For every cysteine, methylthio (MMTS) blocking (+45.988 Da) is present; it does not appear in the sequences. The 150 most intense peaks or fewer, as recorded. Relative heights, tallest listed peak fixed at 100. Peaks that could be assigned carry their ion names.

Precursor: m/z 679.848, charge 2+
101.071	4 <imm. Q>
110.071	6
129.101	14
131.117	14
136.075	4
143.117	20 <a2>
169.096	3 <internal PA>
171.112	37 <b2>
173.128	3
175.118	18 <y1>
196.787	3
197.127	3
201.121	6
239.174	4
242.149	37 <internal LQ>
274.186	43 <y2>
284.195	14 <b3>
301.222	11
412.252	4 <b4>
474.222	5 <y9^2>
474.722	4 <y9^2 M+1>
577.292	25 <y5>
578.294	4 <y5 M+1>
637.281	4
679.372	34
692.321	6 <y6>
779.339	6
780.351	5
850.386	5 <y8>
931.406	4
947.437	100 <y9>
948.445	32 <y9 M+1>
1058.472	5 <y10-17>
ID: AVLQPASN(+0.98)STDVR
Probability: 99%
Modified residues: deamidation on N8 | Formula: C56H95N17O22 | Share of listed intensity explained: 75% | Source protein: eIF-2-alpha kinase activator GCN1 (GCN1, P33892) | Organism: Saccharomyces cerevisiae

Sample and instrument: In terms of species, the sample is from Saccharomyces cerevisiae. Conditions of this sample: material: whole cell lysate, affinity pulldown eluate; medium: YPD; time: mid-exponential phase. Digestion was done with trypsin. Mass spectrometer used: Q Exactive.